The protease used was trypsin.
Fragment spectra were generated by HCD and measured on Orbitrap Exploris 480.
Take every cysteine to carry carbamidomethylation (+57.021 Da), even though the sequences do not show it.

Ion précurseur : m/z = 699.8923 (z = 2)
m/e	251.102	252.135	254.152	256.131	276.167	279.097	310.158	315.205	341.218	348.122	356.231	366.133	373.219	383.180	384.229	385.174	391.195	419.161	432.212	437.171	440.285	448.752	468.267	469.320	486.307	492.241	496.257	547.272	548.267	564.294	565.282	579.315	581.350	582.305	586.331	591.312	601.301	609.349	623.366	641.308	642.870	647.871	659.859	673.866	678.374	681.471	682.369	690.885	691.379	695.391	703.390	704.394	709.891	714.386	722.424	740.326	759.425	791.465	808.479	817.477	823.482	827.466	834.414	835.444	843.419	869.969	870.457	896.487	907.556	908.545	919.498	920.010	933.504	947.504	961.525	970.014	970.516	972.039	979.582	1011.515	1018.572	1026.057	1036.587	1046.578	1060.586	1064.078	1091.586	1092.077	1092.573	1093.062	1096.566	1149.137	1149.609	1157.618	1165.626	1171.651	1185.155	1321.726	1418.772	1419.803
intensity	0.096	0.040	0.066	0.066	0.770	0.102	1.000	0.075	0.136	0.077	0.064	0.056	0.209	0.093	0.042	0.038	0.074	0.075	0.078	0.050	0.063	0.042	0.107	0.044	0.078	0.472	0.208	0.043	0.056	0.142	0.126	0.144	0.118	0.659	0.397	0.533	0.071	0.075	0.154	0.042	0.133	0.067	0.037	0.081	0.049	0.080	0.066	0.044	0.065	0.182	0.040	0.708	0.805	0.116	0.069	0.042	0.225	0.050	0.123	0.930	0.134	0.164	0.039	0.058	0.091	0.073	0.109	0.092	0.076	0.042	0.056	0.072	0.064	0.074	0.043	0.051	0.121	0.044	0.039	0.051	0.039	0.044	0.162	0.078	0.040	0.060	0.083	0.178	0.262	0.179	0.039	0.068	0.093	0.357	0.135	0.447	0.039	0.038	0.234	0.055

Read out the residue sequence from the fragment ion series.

The precursor's neutral mass is 1397.770 Da, given m/z 699.8923 and charge 2+.

y ions: C-terminus first, starting mass water plus a proton (19.018):
y2 276.167: +257.149 = perhaps E + K, or R + T (order unknown)
y3 391.195: +115.028 = D
y4 492.241: +101.046 = T
y5 591.312: +99.071 = V
y6 704.394: +113.082 = L/I
y7 817.477: +113.083 = L/I
y8 1171.651: +354.174 = K(+226.08)
Taking the last y ion from MH+ leaves 227.13 = perhaps A + R, or L/I + N, or Q + V (order unknown)

The b-ion series, read from the N-terminus, with a start of 1.007 (one proton):
b 582.305: +581.298 = unidentified residues
b 695.391: +113.086 = L/I
b 808.479: +113.088 = L/I

Combined: [227.13 Da]K(+226.08)LLVTD[257.149 Da]. These steps give only the mass of each gap. Mass does not tell L from I, so L stands for either.

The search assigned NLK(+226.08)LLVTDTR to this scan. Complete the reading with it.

- NL: calculated 227.127, observed 227.13
- TR: calculated 257.149, observed 257.149
Calculated mass 1397.770 Da; observed 1397.770 Da.

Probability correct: 0.90
Ions assigned: y2 = 276.17, y3 = 391.20, internal-LK(+226.08) = 468.27, y4 = 492.24, b3-H2O = 564.29, b3-NH3 = 565.28, internal-LK(+226.08)L = 581.35, b3 = 582.31, y8++ = 586.33, y5 = 591.31, y9++ = 642.87, parent-H2O++ = 690.89, parent-NH3++ = 691.38, b4 = 695.39, y6 = 704.39, b5 = 808.48, y7 = 817.48, y8 = 1171.65